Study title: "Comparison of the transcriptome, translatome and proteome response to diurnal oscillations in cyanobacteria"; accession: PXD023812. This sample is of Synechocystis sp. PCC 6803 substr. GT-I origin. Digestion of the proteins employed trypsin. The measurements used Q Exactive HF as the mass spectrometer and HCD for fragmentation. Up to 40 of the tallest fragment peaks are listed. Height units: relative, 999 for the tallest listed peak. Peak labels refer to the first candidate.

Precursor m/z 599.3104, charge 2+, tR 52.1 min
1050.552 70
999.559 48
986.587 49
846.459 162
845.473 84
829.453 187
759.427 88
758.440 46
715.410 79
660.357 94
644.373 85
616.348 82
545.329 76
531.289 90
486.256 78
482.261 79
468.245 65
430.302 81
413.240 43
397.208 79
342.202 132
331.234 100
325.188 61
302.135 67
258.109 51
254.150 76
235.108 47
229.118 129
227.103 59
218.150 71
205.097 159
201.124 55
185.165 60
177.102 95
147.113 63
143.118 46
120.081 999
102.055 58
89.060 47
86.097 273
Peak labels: 147.113 (y1) | 218.150 (y2) | 331.234 (y3) | 430.302 (y4) | 545.329 (y5) | 660.357 (y6) | 759.427 (y7) | 846.459 (y8) | 1050.552 (y10) | 205.097 (b2) | 201.124 (y2-NH3) | 177.102 (a2) | 235.108 (FS internal) | 302.135 (SVD internal) | 86.097 (imm. L/I) | 120.081 (imm. F)
Peptide call: FGFSVDN(+0.98)VLAK
Confidence: firm, 99%
Other candidates: nothing close
Mods: deamidation on N7; Molecular formula: C56H84N12O17; Monoisotopic mass: 1196.6077 Da; Error: -1.2 ppm; Bonds covered: 10 of 10; From protein: Transketolase (tktA, P73282)